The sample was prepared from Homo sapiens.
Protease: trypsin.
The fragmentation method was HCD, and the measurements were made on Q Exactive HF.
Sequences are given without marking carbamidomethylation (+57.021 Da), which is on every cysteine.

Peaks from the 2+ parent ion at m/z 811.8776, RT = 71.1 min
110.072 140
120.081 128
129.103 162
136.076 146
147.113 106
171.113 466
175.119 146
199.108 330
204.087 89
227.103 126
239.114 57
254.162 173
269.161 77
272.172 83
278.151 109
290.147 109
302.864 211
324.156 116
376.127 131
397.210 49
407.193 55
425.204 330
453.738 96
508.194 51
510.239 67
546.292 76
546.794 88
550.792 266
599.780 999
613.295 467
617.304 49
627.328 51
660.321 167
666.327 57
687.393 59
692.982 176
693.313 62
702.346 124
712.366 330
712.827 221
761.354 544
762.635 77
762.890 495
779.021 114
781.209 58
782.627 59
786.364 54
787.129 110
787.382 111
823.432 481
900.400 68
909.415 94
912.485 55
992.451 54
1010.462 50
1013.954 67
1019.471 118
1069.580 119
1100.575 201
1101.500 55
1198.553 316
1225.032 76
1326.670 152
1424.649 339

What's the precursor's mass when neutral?
First m/z − 1.00728, then × 2: 1621.741 Da.

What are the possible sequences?
1. TPPEPPT(ph)PLPPEDR | 0.99

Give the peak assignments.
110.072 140 n/a
120.081 128 n/a
129.103 162 n/a
136.076 146 n/a
147.113 106 n/a
171.113 466 a_2
175.119 146 y_1
199.108 330 b_2
204.087 89 n/a
227.103 126 int. PE
239.114 57 n/a
254.162 173 n/a
269.161 77 n/a
272.172 83 n/a
278.151 109 b_3-H2O
290.147 109 y_2
302.864 211 n/a
324.156 116 int. PPE
376.127 131 int. PPT(ph)
397.210 49 a_4
407.193 55 b_4-H2O
425.204 330 b_4
453.738 96 y_8-H3PO4²⁺
508.194 51 n/a
510.239 67 n/a
546.292 76 n/a
546.794 88 n/a
550.792 266 y_10-H3PO4²⁺
599.780 999 y_10²⁺
613.295 467 y_5
617.304 49 n/a
627.328 51 n/a
660.321 167 n/a
666.327 57 n/a
687.393 59 n/a
692.982 176 n/a
693.313 62 n/a
702.346 124 b_7-H3PO4
712.366 330 y_13-H3PO4²⁺
712.827 221 y_12²⁺
761.354 544 y_13²⁺
762.635 77 n/a
762.890 495 prec-H3PO4²⁺
779.021 114 n/a
781.209 58 n/a
782.627 59 n/a
786.364 54 n/a
787.129 110 n/a
787.382 111 n/a
823.432 481 y_7
900.400 68 n/a
909.415 94 n/a
912.485 55 b_9-H3PO4
992.451 54 b_9-H2O
1010.462 50 b_9
1013.954 67 n/a
1019.471 118 n/a
1069.580 119 n/a
1100.575 201 y_10-H3PO4
1101.500 55 y_9
1198.553 316 y_10
1225.032 76 n/a
1326.670 152 y_12-H3PO4
1424.649 339 y_12

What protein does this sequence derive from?
Tyrosine-protein phosphatase non-receptor type 5 (PTPN5, P54829), residues 168 to 181.

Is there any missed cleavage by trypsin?
No missed sites.

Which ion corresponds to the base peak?
m/z 599.780 represents y_10²⁺, namely the last 10 residues (PPTPLPPEDR), charge 2+.

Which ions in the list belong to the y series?
y1, y2, y5, y7, y9, y10, y12 and y13.